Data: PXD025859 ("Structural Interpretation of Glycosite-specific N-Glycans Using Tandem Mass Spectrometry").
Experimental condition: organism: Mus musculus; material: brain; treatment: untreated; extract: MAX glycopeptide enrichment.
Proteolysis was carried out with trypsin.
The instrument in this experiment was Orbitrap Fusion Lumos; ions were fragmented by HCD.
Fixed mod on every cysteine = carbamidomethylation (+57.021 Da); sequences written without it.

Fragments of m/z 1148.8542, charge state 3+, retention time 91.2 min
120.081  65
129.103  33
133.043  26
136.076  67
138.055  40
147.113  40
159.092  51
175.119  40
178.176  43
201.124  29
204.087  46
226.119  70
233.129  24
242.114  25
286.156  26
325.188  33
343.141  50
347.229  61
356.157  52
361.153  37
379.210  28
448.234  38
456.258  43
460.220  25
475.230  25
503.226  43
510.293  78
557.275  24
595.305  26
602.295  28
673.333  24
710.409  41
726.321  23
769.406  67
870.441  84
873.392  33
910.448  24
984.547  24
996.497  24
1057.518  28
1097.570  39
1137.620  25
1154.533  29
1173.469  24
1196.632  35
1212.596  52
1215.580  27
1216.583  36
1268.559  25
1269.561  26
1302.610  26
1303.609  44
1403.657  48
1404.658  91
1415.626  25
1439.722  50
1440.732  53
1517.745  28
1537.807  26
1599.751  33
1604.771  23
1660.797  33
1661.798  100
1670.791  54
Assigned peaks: y1 at 147.113, y3 at 347.229, y4 at 510.293, y6 at 710.409, y7 at 870.441, y9 at 1097.570, y10 at 1212.596, y13 at 1439.722, y14 at 1599.751, y15 at 1670.791, b3 at 361.153, b4 at 460.220, b10 at 1173.469, y1-H2O at 129.103, b3-H2O at 343.141, internal-PSG at 242.114, internal-PSGN at 356.157, internal-PSGNF at 503.226, internal-PSGNFV at 602.295, immonium F at 120.081, immonium C(cam) at 133.043, immonium Y at 136.076, immonium W at 159.092, y13 M+1 at 1440.732
Possible peptides:
* SSWVM(+15.99)TCAYAPSGNFVACGGLDNICSIYSLK (confidence 0.90)
Chemical formula: C149H226N38O48S4
Calculated mass: 3443.5295 Da
Mass error: +3.3 ppm
Bond coverage: 13 of 30
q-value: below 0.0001
Probably mixed in: LSFTSVGSITSGYSQSSQVFGR/2 at m/z 1148.07, with y1 at 175.119, b2 at 201.124, y3 at 379.210, y11 at 1215.580, y12 at 1302.610, y13 at 1403.657, y16 at 1660.797